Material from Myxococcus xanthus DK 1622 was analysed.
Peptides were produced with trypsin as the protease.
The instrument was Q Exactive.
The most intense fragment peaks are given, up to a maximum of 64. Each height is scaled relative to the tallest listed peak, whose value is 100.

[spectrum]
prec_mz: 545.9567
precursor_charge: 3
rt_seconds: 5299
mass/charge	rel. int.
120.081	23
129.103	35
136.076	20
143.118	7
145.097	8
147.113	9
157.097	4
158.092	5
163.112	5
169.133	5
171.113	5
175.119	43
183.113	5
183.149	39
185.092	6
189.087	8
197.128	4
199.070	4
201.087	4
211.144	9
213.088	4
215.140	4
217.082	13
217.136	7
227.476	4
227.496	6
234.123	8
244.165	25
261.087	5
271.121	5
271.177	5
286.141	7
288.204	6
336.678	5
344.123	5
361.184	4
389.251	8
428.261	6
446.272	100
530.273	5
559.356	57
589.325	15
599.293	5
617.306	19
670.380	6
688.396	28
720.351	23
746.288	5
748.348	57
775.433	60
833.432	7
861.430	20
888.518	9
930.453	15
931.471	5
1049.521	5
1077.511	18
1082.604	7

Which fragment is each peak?
y1 +R at 175.119 | y2 +L at 288.204 | y3 +T at 389.251 | y4 +G at 446.272 | y5 +L at 559.356 | y6 +E at 688.396 | y7 +S at 775.433 | y8 +L at 888.518 | b4 at 530.273 | b5 +S at 617.306 | b6 +M at 748.348 | b7 +L at 861.430 | b9 +SE at 1077.511 | y1-NH3 at 158.092 | y2-NH3 at 271.177 | y4-H2O at 428.261 | y6-H2O at 670.380 | b2-NH3 at 271.121 | b5-H2O at 599.293 | b8-H2O at 930.453 | a6 at 720.351 | a7 at 833.432 | int LG-CO at 143.118 | int LG at 171.113 | int ES-CO at 189.087 | int TL-H2O at 197.128 | int ES-H2O at 199.070 | int TL at 215.140 | int ES at 217.082

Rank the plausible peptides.
MRLESMLSELGTLR
Estimated probability: 0.99
Next best: none

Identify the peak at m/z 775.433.
Ion: y7. m/z: 775.433. Corresponds to the last 7 residues (SELGTLR), charge 1+.

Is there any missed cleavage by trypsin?
The chain stayed uncut after R2, which makes 1.

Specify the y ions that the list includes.
y1, y2, y3, y4, y5, y6, y7 and y8.

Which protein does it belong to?
WD domain, G-beta repeat protein (MXAN_4130, Q1D4W8), residues 1190 to 1203.